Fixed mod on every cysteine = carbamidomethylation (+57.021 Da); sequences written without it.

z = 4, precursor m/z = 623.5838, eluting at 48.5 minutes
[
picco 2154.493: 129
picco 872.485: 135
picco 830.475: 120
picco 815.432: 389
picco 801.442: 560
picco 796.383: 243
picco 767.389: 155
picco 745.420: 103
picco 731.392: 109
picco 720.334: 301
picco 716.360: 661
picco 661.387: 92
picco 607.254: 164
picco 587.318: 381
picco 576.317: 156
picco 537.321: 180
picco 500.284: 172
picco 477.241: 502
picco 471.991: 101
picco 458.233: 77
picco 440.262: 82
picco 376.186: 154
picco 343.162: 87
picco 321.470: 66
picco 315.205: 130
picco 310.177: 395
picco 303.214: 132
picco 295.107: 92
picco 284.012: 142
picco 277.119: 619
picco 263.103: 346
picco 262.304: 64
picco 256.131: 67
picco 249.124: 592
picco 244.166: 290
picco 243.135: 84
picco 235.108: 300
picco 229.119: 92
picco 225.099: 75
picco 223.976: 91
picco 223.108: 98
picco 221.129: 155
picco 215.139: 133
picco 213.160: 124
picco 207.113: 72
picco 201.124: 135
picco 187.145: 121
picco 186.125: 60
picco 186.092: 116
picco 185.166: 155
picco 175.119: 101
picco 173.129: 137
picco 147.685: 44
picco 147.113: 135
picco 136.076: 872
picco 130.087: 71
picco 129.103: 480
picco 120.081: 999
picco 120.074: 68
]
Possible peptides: {"DHGEPALTATATVLVSLVESGQAPK": "90%"}
PTMs: none; Molecular formula: C108H179N29O38; Theoretical neutral mass: 2490.2966 Da; Matched intensity: 26%; Backbone bonds with an ion: 9 of 24; Neutral mass: 2490.306 Da; Order taken from the database: D1-A6, T8-L17, G21-Q22
Assigned peaks: 147.113 y1, 244.166 y2, 315.205 y3, 500.284 y5, 587.318 y6, 716.360 y7, 815.432 y8, 607.254 b6, 720.334 b7, 129.103 y1-H2O, 130.087 y1-NH3, 225.099 a2

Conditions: The sample analysed here came from Homo sapiens. Proteins were subjected to digestion with trypsin. Fragmentation = HCD.